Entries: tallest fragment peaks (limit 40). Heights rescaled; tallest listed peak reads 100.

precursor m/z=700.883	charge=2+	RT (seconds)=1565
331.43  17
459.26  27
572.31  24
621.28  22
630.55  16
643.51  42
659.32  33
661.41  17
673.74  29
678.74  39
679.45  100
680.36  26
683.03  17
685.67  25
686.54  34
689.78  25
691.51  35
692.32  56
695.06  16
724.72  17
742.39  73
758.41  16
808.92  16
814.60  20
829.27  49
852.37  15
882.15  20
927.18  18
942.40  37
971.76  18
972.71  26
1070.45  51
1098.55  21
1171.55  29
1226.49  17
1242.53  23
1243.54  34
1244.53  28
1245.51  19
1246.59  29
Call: (tmt)-TQLAVC(nem)QQR
Match confidence: firm, 99%
Formula: C56[13C]4H102N17[15N]O18S | Calculated mass: 1399.7445 Da | Explained intensity: 34% | Backbone bonds with an ion: 7 of 8 | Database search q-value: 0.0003 | Species: Mus musculus | Order not fixed by the main ion series: C6-Q7
Fragment annotation:
742.39  b5
692.32  precursor-H2O(2+)
1070.45  y8
829.27  y6
942.40  y7
659.32  y4
459.26  b2
572.31  b3
1098.55  b7
1226.49  b8
758.41  y5

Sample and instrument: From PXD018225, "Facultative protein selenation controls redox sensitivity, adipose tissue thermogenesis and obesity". This sample is of Mus musculus origin. The proteins had been digested by trypsin. Instrument used: LTQ Orbitrap Velos. Fragmentation used: CID. Fragment tolerance: 0.5 m/z.